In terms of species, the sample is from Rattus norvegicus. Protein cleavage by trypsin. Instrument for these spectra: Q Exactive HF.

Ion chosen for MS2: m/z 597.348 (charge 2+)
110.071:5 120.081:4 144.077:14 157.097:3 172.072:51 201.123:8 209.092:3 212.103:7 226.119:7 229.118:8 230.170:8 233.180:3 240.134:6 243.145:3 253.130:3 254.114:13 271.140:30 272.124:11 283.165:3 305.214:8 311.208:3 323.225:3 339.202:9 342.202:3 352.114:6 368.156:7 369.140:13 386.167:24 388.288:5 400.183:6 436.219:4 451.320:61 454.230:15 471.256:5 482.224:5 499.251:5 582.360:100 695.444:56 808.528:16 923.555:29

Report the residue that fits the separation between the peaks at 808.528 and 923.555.
The peaks are 115.027 apart, matching aspartate (D) with residue mass 115.027.

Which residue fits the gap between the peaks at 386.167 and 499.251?
It works out to 113.084, which fits leucine or isoleucine (L/I) (residue mass 113.084).

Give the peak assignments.
y2 at 582.360, y1 at 451.320, y3 at 695.444, b2 at 172.072, b3 at 271.140, y5 at 923.555, b4 at 386.167, y4 at 808.528, a2 at 144.077, b3-17 at 254.114, b4-17 at 369.140, internal GVD at 272.124, internal DL at 229.118, internal DL-28 at 201.123, whole tag at 305.214, b4-18 at 368.156, b5-17 at 482.224, a5 at 471.256, b5 at 499.251, a3 at 243.145, internal DLL at 342.202, b3-18 at 253.130, internal GV at 157.097

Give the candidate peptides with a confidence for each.
NGVDLLMK[+304.2071] [almost certain, 99%]

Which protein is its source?
Actin-related protein 2/3 complex subunit 5 (Arpc5, Q4KLF8), residues 101 to 108 (shared; other genes: 1).

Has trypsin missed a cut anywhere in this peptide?
None present.

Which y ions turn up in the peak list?
y1, y2, y3, y4 and y5.

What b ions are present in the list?
b2, b3, b4 and b5.